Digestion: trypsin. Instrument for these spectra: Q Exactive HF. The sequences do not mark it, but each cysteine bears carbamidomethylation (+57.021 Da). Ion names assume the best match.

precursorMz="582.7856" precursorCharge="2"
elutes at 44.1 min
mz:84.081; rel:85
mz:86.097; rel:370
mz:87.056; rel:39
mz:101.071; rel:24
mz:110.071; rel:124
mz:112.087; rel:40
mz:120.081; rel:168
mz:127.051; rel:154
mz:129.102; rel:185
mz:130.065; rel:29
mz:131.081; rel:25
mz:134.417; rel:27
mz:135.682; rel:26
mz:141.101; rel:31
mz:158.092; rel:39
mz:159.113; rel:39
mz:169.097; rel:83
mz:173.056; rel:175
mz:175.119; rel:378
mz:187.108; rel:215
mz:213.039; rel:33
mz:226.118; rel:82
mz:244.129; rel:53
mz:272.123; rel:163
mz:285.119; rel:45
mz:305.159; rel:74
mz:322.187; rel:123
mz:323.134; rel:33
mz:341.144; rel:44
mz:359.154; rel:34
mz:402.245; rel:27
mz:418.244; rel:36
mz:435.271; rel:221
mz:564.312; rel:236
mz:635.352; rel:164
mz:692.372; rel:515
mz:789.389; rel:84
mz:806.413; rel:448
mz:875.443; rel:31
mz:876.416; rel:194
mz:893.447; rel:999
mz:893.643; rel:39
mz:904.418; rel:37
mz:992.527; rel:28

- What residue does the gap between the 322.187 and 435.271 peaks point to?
  With a residue mass of 113.084, leucine or isoleucine (L/I) matches the gap of 113.084.

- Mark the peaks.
  86.097 Imm-L/I | 87.056 Imm-N | 112.087 Imm-R-NH3 | 120.081 Imm-F | 158.092 y1-NH3+ | 159.113 VS-CO internal | 169.097 VS-H2O internal | 173.056 b2+ | 175.119 y1+ | 187.108 VS internal | 244.129 a3+ | 272.123 b3+ | 305.159 y2-NH3+ | 322.187 y2+ | 341.144 b4-H2O+ | 359.154 b4+ | 418.244 y3-NH3+ | 435.271 y3+ | 564.312 y4+ | 635.352 y5+ | 692.372 y6+ | 789.389 y7-NH3+ | 806.413 y7+ | 875.443 y8-H2O+ | 876.416 y8-NH3+ | 893.447 y8+

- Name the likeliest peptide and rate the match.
  GDVSNGAELFR [confident]

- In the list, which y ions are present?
  y1, y2, y3, y4, y5, y6, y7 and y8.

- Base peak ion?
  The m/z 893.447 peak is y8+, meaning the last 8 residues (SNGAELFR), charge 1+.

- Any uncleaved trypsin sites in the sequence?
  No missed cleavages.

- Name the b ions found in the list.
  b2, b3 and b4.